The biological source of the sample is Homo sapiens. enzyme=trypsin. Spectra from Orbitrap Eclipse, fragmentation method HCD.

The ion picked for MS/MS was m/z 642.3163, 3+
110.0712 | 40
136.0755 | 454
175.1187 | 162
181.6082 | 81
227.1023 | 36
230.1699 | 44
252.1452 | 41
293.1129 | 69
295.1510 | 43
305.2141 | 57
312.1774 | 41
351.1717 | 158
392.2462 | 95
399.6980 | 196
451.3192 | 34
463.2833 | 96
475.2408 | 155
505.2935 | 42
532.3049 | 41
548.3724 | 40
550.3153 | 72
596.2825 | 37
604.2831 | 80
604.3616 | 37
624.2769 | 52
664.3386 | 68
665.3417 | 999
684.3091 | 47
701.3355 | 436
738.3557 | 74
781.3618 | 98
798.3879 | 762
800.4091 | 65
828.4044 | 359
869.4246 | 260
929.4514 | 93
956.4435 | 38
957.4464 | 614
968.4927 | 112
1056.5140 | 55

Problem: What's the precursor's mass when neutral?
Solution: 1923.927 Da, obtained as 3 × (m/z − 1.00728).

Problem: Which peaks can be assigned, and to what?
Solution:
175.1187 y1 +R
312.1774 y2 +H
475.2408 y3 +Y
604.2831 y4 +E
701.3355 y5 +P
351.1717 y5++
798.3879 y6 +P
399.6980 y6++
869.4246 y7 +A
968.4927 y8 +V
392.2462 b1 +(tmtpro)-S
463.2833 b2 +A
550.3153 b3 +S
665.3417 b4 +D
828.4044 b5 +Y
957.4464 b6 +E
1056.5140 b7 +V
295.1510 y2-NH3
684.3091 y5-NH3
781.3618 y6-NH3
532.3049 b3-H2O
800.4091 a5
929.4514 a6
227.1023 internal PE
293.1129 internal YE
624.2769 internal PPEYH
110.0712 imm(H)
136.0755 imm(Y)
305.2141 whole tag

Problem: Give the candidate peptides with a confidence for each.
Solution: (tmtpro)-SASDYEVAPPEYHR, very strong, 99%

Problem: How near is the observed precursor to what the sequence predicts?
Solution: The calculated value is m/z 642.3169, and the resulting error is -0.9 ppm.